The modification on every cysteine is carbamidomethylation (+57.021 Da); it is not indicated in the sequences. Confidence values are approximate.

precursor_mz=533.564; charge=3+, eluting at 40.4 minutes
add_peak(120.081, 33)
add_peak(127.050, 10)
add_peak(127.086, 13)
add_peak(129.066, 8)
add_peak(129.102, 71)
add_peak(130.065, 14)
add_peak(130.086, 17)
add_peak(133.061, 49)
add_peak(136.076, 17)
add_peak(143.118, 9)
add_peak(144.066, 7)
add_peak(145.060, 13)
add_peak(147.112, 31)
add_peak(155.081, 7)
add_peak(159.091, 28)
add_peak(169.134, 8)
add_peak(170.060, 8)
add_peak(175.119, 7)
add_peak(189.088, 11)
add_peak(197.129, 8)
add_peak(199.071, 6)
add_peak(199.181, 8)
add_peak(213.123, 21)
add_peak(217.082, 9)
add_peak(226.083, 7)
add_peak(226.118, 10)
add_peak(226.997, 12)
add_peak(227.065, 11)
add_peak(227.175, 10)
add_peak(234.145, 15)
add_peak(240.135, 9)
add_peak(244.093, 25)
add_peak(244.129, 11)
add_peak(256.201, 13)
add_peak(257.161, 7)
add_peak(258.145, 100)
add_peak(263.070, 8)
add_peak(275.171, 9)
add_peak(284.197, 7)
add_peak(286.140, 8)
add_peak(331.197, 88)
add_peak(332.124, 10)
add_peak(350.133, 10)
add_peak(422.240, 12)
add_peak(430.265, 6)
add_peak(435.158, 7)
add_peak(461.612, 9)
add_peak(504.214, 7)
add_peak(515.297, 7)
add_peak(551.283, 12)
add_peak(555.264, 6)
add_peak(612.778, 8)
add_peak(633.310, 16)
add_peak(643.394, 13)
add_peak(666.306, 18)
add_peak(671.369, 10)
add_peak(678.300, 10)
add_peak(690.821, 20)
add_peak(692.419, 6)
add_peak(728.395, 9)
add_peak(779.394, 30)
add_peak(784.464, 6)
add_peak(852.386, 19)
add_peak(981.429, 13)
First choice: DQMDKEWDEFQK
Chance of being right: 0.99
Mods: none
Calculated monoisotopic mass: 1597.6719 Da
Matched intensity: 43%
Cleavages seen: 10 of 11
Protein match: Zinc finger protein 830 (ZNF830, Q96NB3)
Order not shown by the fragments: D1-Q2
What each peak is: imm. F (120.081), y1-H2O (129.102), y1-NH3 (130.086), y1 (147.112), imm. W (159.091), b2-H2O (226.083), b2-NH3 (227.065), b2 (244.093), y2-H2O (257.161), y2-NH3 (258.145), y2 (275.171), y3 (422.240), internal MDKE (504.214), y4 (551.283), y8++ (555.264), y9++ (612.778), y5 (666.306), y10++ (678.300), y6 (852.386), y7 (981.429)

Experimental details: The sample is from Homo sapiens. Cleavage enzyme: trypsin. Instrument and fragmentation method: Orbitrap Exploris 480, HCD.